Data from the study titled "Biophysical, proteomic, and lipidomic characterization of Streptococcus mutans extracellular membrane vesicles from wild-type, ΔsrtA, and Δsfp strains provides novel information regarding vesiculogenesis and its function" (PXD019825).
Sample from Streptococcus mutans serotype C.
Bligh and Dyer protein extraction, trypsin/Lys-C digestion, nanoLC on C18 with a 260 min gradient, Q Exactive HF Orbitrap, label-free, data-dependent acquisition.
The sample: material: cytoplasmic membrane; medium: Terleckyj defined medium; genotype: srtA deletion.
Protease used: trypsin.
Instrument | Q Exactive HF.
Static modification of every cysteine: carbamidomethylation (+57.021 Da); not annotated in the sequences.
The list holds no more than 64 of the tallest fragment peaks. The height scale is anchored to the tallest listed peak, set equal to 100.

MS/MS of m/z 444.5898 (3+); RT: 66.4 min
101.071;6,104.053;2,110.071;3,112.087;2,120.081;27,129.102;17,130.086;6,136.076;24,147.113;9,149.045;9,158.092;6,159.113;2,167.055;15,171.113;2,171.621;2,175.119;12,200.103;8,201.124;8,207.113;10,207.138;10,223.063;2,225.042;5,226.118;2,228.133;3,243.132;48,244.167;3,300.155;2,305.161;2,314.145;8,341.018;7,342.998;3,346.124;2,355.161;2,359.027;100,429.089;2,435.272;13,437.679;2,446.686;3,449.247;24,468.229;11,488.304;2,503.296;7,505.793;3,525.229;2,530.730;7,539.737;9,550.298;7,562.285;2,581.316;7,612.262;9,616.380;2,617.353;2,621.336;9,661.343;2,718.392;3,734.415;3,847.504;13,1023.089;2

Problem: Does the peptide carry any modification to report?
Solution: Nope.

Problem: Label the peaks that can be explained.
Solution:
y1 +R 175.119
y3 +LF 435.272
y4 +D 550.298
y5 +A 621.336
y6 +L 734.415
y7 +I 847.504
b4^2+ 243.132
b8^2+ 449.247
b9^2+ +L 505.793
y1-17 158.092
y2-17 305.161
b4-17 468.229
b5-17 581.316
int LAD 300.155
R-17 immonium 112.087
F immonium 120.081

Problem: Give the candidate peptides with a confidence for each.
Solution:
- RRGDILADLFR, probability 99%
Another precursor seems to contribute: KNIFLTEDLIK, 3+, precursor 445.26. Ions: y1 147.113, y4 488.304, b4 503.296, b5 616.380, y5 617.353